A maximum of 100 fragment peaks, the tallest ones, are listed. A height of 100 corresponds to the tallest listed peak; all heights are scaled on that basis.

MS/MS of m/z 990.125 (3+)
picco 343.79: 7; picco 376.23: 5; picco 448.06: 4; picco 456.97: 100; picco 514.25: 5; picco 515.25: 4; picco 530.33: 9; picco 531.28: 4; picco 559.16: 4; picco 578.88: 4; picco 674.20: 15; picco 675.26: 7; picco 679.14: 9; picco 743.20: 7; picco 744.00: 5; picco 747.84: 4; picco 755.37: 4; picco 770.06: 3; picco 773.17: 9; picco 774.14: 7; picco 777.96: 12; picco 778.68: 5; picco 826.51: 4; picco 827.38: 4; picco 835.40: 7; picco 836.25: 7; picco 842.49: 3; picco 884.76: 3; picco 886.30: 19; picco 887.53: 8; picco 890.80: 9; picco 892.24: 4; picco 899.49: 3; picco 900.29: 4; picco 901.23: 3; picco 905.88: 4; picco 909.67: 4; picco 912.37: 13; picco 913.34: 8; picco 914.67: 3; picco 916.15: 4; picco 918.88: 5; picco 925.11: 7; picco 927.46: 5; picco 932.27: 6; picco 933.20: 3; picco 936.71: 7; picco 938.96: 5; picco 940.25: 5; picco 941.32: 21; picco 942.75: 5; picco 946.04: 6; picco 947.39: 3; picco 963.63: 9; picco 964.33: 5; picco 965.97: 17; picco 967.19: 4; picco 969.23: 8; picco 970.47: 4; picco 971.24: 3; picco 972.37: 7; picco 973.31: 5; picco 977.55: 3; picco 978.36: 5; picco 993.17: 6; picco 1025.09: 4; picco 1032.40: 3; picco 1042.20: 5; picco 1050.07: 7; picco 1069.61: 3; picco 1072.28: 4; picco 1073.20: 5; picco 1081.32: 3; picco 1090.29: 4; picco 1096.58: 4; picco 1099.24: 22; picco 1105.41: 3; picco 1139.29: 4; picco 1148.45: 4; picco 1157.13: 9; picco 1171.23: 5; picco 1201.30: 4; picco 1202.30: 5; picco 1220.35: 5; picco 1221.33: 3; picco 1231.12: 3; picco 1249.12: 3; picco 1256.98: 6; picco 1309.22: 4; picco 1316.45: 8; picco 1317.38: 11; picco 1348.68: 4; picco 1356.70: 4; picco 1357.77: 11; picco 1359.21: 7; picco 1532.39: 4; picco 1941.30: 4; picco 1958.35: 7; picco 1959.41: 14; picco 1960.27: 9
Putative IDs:
#1 [TMT6plex]-EAEDVIWEDS[Phospho]EAEEDPERPGK[TMT6plex] 0.99
Calculated monoisotopic mass: 2967.3429 Da | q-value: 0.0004 | Source protein: Ribonuclease H2 subunit A (Rnaseh2a, Q9CWY8) | Position in protein: 249-269 | Species: Mus musculus | Stretches of unproven order: E1-E3, W7-D9, A12-D15, P16-R18, P19-G20
Annotated peaks: y1+ = 376.23 | y6++ = 456.97 | y3+ = 530.33 | y3+ iso1 = 531.28 | b3+ = 559.16 | b4+ = 674.20 | b4+ iso1 = 675.26 | y10++ = 679.14 | y11++ = 743.20 | b5+ = 773.17 | y12-H3PO4++ = 777.96 | y13-H3PO4++ = 835.40 | b6+ = 886.30 | y6+ = 912.37 | y6+ iso1 = 913.34 | y17-H3PO4++ = 1099.24 | b9+ = 1316.45 | y10+ = 1356.70

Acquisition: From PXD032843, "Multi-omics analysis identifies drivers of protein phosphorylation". Derived from Mus musculus. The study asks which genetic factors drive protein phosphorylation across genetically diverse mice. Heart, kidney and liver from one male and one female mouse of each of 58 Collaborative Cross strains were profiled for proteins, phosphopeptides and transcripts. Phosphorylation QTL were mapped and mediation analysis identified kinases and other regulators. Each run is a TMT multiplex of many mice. Sample conditions: strain: Collaborative Cross strains (mixed in multiplex); material: liver; treatment: fasted 6 hours; extract: Fe-NTA phosphopeptide enrichment; multiplexed samples: male and female mice of 58 Collaborative Cross strains plus pooled reference. Digestion was done with trypsin. The data were collected using CID fragmentation. Fragment tolerance: 0.5 m/z.